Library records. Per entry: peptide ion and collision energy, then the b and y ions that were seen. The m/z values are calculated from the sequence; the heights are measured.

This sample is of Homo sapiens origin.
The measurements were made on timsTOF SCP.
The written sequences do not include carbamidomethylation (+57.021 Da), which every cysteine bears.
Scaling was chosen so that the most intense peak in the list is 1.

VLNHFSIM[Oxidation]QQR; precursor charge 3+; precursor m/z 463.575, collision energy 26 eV
  {213.160, 0.49} b2
  {303.178, 0.82} y2
  {389.697, 0.74} y6^2
  {431.236, 0.58} y3
  {464.262, 0.41} b4
  {531.761, 0.84} y8^2
  {543.774, 1.00} b9^2
  {578.271, 0.55} y4
  {588.783, 0.98} y9^2
  {645.325, 0.74} y10^2
  {691.356, 0.44} y5
  {698.362, 0.47} b6
  {778.388, 0.50} y6
  {925.456, 0.74} y7

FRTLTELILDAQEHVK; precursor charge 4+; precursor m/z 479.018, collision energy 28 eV
  {320.674, 0.81} y5^2
  {383.240, 0.80} y3
  {405.224, 0.85} b3
  {470.248, 0.67} y8^2
  {512.283, 0.65} y4
  {518.309, 0.79} b4
  {619.356, 0.87} b5
  {637.361, 0.72} b11^2
  {711.378, 0.72} y6
  {748.399, 1.00} b6
  {826.405, 0.66} y7

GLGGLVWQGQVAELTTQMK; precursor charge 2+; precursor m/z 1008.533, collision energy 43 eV
  {398.240, 1.00} b5
  {497.308, 0.63} b6
  {507.260, 0.80} y4
  {608.307, 0.49} y5
  {683.388, 0.64} b7
  {721.391, 0.37} y6
  {921.471, 0.30} y8

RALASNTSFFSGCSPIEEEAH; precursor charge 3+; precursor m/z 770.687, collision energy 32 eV
  {356.156, 0.80} y3
  {474.749, 0.38} b9^2
  {536.224, 1.00} y9^2
  {548.283, 0.96} b10^2
  {564.735, 0.07} y10^2
  {613.342, 0.66} b6
  {620.309, 0.80} b12^2
  {681.785, 0.65} y12^2
  {700.325, 0.56} b13^2
  {798.835, 0.73} y14^2
  {801.421, 0.31} b8
  {824.378, 0.54} y7
  {911.411, 0.29} y8
  {948.490, 0.26} b9
  {1071.441, 0.31} y9

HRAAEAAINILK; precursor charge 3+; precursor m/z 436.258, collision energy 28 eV
  {410.725, 1.00} b8^2
  {487.324, 0.50} y4
  {565.284, 0.37} b5
  {600.408, 0.43} y5
  {820.442, 0.06} b8

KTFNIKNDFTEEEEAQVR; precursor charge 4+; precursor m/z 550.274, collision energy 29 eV
  {377.218, 0.29} b3
  {402.246, 0.36} y3
  {473.283, 0.61} y4
  {481.259, 0.61} b8^2
  {491.261, 0.12} b4
  {554.793, 0.70} b9^2
  {602.326, 1.00} y5
  {604.345, 0.49} b5
  {605.317, 0.63} b10^2
  {731.368, 0.53} y6
  {732.440, 0.40} b6
  {734.359, 0.40} b12^2
  {860.411, 0.14} y7

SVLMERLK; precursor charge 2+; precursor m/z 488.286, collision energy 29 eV
  {300.192, 0.72} b3
  {416.298, 0.41} y3
  {545.341, 0.64} y4
  {676.381, 0.66} y5
  {789.465, 1.00} y6
  {888.534, 0.22} y7

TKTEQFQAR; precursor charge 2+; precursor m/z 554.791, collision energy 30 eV
  {230.150, 0.45} b2
  {331.198, 0.55} b3
  {374.215, 0.46} y3
  {460.240, 0.40} b4
  {521.283, 0.77} y4
  {588.299, 0.39} b5
  {649.342, 1.00} y5
  {778.384, 0.36} y6
  {863.426, 0.24} b7
  {879.432, 0.73} y7
  {934.463, 0.30} b8

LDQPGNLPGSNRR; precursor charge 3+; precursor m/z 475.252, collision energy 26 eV
  {400.230, 0.33} y7^2
  {534.289, 0.44} y10^2
  {589.316, 0.14} y5
  {598.318, 0.23} y11^2
  {655.832, 1.00} y12^2
  {686.369, 0.16} y6
  {799.453, 0.38} y7